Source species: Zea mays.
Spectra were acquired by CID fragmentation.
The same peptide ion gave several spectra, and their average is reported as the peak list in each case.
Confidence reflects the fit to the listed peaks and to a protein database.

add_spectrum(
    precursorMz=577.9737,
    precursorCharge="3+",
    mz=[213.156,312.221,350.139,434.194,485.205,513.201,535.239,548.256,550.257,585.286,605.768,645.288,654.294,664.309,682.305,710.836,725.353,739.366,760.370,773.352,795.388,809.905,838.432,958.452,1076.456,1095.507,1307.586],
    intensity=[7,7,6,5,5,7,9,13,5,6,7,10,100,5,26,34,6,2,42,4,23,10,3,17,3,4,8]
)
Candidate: LVVIPDHYIFTSDGR
How sure: 0.99
Modified residues: none
Molecular formula: C80H122N20O23
Calculated mass: 1730.8992 Da
Backbone bonds with an ion: 11 of 14
Stretches of unproven order: S12-R15
Identified fragments: 213.156 b2; 312.221 b3; 350.139 int PDH; 434.194 y4; 513.201 int PDHY; 535.239 y5; 548.256 y9^2+; 605.768 y10^2+; 645.288 y11-H2O^2+; 654.294 y11^2+; 682.305 y6; 710.836 y12^2+; 760.370 y13^2+; 773.352 int PDHYIF; 795.388 y7; 809.905 y14^2+; 958.452 y8; 1095.507 y9; 1307.586 y11